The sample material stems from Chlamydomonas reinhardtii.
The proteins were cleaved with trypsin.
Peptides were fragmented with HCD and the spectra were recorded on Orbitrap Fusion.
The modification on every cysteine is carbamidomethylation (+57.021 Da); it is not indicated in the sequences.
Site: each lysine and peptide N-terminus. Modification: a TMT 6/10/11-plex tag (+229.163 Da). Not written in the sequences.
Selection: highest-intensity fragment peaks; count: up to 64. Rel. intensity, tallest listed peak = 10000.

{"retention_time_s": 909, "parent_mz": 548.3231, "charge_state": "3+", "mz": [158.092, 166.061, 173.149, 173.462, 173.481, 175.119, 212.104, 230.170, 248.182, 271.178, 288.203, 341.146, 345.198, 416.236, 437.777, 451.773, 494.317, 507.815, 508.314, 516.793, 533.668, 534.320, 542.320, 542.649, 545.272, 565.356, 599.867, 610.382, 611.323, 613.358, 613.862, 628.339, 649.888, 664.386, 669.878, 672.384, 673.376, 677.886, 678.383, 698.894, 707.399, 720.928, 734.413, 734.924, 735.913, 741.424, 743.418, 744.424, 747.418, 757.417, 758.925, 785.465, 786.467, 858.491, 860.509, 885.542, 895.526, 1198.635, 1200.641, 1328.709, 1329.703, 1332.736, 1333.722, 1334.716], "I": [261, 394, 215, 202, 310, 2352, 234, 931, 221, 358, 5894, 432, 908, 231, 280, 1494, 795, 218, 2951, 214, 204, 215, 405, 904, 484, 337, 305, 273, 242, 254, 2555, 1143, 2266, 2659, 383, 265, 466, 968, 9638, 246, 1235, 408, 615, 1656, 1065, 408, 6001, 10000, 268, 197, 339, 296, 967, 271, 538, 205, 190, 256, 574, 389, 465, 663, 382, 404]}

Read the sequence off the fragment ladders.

The precursor at m/z 548.3231 with charge 3+ has a neutral mass of 1641.947 Da.

y series, C-terminal end first, starting from the mass of water plus a proton (19.018):
y1 175.119: +156.101 = R
y2 288.203: +113.084 = L/I
y? 628.339: +340.136 = residues left unassigned
y? 741.424: +113.085 = L/I
Subtract the last y ion from the whole peptide (MH+): 901.53 = residues left unassigned

b ladder, read from the N-terminal end, beginning with a proton (1.007):
b1 345.198: +344.191 = D with the terminal +229.16
b2 416.236: +71.038 = A
b3 545.272: +129.036 = E

Across the two ladders, b 545.272 to the complement of y 741.424: 357.27 = K(+229.16)

What the steps support is DAEKL[gap 340.136]LR; they leave the rest open. Each L may be isoleucine.

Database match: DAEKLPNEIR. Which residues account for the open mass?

340.136 Da is PNE, whose residues add up to 340.138.
The whole peptide comes to 1641.946 Da, against 1641.947 measured.

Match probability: 99%
Fragment matches: y1-NH3+ 158.092, y1+ 175.119, PN internal 212.104, intact tag 230.170, y2-NH3+ 271.178, y2+ 288.203, PNE internal 341.146, b1+ 345.198, b2+ 416.236, b4++ 451.773, b5++ 508.314, precursor-H2O+++ 542.320, precursor-NH3+++ 542.649, b3+ 545.272, y5-NH3+ 611.323, b7++ 613.862, y5+ 628.339, y9++ 649.888, b8-NH3++ 669.878, b8++ 678.383, b9++ 734.924, y6+ 741.424